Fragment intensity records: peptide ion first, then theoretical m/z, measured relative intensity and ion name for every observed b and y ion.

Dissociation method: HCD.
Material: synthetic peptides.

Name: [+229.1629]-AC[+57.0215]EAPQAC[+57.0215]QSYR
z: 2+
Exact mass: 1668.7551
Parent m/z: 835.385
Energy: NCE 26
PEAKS
175.119,25 y1 | 301.207,35 b1 | 338.182,8 y2 | 425.214,7 y3 |
461.238,21 b2 | 553.273,5 y4 | 590.281,71 b3 | 661.318,100 b4 |
713.304,9 y5 | 784.341,9 y6 | 886.429,14 b6 | 957.466,20 b7 |
1009.452,86 y8 | 1080.489,62 y9 | 1117.497,14 b8 | 1209.532,15 y10 |
1245.555,16 b9 | 1332.587,7 b10 | 1369.562,40 y11 | 1495.651,16 b11

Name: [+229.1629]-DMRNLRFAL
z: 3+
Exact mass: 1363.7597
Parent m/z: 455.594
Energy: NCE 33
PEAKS
132.102,5 y1 | 203.139,2 y2 | 316.673,4 b3(2+) | 345.197,66 b1 |
373.694,2 b4(2+) | 430.237,2 b5(2+) | 476.238,2 b2 | 506.309,2 y4 |
510.792,100 y8(2+) | 619.393,2 y5 | 733.436,4 y6

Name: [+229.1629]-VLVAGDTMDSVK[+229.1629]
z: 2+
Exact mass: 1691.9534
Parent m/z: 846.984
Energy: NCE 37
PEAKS
329.239,93 b1 | 376.276,70 y1 | 442.323,100 b2 | 475.344,17 y2 |
541.391,63 b3 | 562.376,84 y3 | 612.428,30 b4 | 669.450,7 b5 |
677.403,15 y4 | 784.477,35 b6 | 808.444,10 y5 | 885.524,10 b7 |
909.491,34 y6 | 1016.565,4 b8 | 1024.518,7 y7 | 1081.540,27 y8 |
1131.592,27 b9 | 1152.577,38 y9 | 1218.624,10 b10 | 1251.645,20 y10 |
1317.692,5 b11 | 1364.729,22 y11

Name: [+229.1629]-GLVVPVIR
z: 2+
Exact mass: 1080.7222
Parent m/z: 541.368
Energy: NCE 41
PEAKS
175.119,66 y1 | 287.192,14 b1 | 288.203,6 y2 | 400.276,32 b2 |
484.324,21 y4 | 499.344,73 b3 | 583.393,9 y5 | 598.413,100 b4 |
682.461,9 y6 | 695.465,6 b5 | 794.534,21 b6 | 795.545,13 y7

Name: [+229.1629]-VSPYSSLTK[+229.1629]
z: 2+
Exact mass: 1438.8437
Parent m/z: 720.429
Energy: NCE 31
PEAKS
329.239,90 b1 | 376.276,30 y1 | 416.271,82 b2 | 477.323,25 y2 |
512.797,5 y7(2+) | 513.323,2 b3 | 556.313,7 y8(2+) | 590.407,11 y3 |
676.387,11 b4 | 677.440,17 y4 | 763.419,9 b5 | 764.472,24 y5 |
850.451,10 b6 | 927.535,10 y6 | 963.535,13 b7 | 1024.588,93 y7 |
1064.583,11 b8 | 1111.620,100 y8

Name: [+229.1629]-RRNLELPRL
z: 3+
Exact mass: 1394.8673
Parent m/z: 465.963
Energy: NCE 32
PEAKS
132.102,20 y1 | 271.690,41 b2(2+) | 328.711,38 b3(2+) | 385.256,49 y3 |
386.271,21 b1 | 449.775,100 b5(2+) | 498.340,46 y4 | 505.809,39 y8(2+) |
506.317,62 b6(2+) | 554.843,36 b7(2+) | 627.382,34 y5 | 740.466,28 y6 |
854.509,16 y7

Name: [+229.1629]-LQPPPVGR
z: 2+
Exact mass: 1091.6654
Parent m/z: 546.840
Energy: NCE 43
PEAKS
175.119,27 y1 | 232.140,6 y2 | 263.161,2 y5(2+) | 331.209,1 y3 |
343.254,52 b1 | 428.262,10 y4 | 471.313,100 b2 | 525.314,20 y5 |
568.366,5 b3 | 622.367,50 y6 | 750.426,7 y7